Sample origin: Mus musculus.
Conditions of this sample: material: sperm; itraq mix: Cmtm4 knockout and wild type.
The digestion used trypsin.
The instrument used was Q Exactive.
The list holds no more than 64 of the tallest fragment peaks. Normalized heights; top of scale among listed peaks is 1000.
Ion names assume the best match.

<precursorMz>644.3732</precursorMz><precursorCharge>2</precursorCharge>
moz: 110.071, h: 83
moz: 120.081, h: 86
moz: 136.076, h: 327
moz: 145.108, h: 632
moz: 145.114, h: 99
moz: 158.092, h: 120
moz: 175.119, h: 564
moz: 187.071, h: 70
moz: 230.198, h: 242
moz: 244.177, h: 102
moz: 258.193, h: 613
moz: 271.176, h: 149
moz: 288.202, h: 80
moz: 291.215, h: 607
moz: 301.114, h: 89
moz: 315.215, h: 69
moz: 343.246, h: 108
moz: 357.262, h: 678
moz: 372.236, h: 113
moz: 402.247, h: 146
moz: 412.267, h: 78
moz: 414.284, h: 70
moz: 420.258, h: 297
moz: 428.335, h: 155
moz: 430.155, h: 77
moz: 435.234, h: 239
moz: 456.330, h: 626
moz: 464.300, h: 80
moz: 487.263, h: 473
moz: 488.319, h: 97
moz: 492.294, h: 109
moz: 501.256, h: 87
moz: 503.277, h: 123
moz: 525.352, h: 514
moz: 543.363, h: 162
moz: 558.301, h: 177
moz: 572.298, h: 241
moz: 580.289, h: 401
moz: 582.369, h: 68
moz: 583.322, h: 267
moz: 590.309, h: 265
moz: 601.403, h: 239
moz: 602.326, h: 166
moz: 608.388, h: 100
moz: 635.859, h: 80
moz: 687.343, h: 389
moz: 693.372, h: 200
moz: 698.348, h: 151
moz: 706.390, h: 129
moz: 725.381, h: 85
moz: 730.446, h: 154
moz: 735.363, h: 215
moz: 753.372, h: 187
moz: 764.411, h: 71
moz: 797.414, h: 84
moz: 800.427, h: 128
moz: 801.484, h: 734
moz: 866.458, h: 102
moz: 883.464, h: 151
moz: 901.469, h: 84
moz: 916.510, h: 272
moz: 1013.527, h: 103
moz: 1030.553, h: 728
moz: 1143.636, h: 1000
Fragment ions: 175.12: y1 +R; 288.20: y2 +L; 488.32: y4 +TV; 601.40: y5 +I; 730.45: y6 +E; 801.48: y7 +A; 916.51: y8 +D; 1030.55: y9 +N; 258.19: b1 +[iTRAQ4plex]-L; 372.24: b2 +N; 487.26: b3 +D; 558.30: b4 +A; 687.34: b5 +E; 800.43: b6 +I; 901.47: b7 +T; 158.09: y1-NH3; 271.18: y2-NH3; 1013.53: y9-NH3; 883.46: b7-H2O; 230.20: a1; 635.86: p-NH3++; 301.11: int(NDA); 430.16: int(NDAE); 145.11: intact tag
Putative IDs:
- [iTRAQ4plex]-LNDAEITVLR - 99%
Molecular formula: C53[13C]3H98N15[15N]O18
Monoisotopic mass: 1286.7316 Da
Matched intensity: 43%
Cleavages seen: 9 of 9
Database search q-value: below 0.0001
Protein: Fibrous sheath-interacting protein 2 (Fsip2, A2ARZ3)